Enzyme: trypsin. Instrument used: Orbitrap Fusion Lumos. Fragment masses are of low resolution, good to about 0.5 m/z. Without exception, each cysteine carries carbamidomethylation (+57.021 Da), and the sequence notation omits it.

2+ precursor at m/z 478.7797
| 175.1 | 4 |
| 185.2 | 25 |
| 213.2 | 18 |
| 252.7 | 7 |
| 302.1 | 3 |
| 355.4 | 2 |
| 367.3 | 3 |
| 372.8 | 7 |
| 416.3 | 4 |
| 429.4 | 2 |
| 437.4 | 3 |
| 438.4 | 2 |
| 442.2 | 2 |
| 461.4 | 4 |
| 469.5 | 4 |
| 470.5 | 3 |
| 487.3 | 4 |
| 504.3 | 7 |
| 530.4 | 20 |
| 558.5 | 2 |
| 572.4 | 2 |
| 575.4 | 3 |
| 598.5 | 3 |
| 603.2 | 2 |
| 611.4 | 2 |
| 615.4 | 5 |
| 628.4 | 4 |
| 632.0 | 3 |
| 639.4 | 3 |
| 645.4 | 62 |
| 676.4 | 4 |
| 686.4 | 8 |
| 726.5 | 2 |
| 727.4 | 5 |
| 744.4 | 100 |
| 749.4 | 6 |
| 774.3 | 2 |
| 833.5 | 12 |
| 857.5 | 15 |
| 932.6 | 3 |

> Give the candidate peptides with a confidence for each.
{"VLVDNLQR": "99%"}

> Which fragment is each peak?
175.1 y1; 185.2 a2; 213.2 b2; 372.8 y6^2; 416.3 y3; 429.4 y7^2; 530.4 y4; 628.4 y5-NH3; 645.4 y5; 726.5 y6-H2O; 727.4 y6-NH3; 744.4 y6; 857.5 y7

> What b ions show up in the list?
b2.